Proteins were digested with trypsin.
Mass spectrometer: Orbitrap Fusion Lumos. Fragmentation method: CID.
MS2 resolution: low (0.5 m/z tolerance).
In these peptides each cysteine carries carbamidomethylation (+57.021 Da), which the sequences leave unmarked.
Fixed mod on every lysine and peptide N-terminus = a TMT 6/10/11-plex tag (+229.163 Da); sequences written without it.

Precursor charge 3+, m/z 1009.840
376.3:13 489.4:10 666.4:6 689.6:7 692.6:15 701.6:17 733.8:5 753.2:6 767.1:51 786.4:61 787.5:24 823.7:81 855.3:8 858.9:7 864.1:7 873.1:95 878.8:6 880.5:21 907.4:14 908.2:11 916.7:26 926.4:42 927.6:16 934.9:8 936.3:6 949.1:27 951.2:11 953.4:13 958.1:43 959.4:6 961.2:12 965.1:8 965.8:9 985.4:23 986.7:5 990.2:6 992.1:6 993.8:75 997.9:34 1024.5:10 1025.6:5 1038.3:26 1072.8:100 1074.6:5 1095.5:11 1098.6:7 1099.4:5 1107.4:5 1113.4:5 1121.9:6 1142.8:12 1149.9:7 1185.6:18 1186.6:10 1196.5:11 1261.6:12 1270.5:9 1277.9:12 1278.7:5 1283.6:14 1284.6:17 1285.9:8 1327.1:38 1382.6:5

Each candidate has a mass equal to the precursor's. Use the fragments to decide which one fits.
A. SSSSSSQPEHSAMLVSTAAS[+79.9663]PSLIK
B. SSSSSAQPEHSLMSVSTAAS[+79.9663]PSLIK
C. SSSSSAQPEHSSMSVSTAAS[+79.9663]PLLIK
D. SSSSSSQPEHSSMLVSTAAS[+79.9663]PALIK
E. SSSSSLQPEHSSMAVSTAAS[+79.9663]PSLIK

A fits best.

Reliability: 99%
Interpreted peaks: 376.3 [y1]; 489.4 [y2]; 701.6 [b12^2]; 767.1 [b13^2]; 786.4 [y5]; 787.5 [y5+i]; 823.7 [b14^2]; 873.1 [b15^2]; 907.4 [b16-H2O^2]; 916.7 [b16^2]; 926.4 [y7-H3PO4]; 927.6 [y7-H3PO4+i]; 953.4 [y6]; 958.1 [b17-H2O^2]; 959.4 [b8-H2O]; 961.2 [y16^2]; 1024.5 [y7]; 1038.3 [b19^2]; 1072.8 [b20-H3PO4^2]; 1074.6 [y18^2]; 1095.5 [y8]; 1098.6 [y9-H3PO4]; 1121.9 [b20^2]; 1185.6 [y10-H3PO4]; 1186.6 [y10-H3PO4+i]; 1196.5 [y9]; 1270.5 [b23^2]; 1277.9 [b24-H3PO4^2]; 1283.6 [y10]; 1284.6 [y11-H3PO4]; 1327.1 [b24^2]; 1382.6 [y11]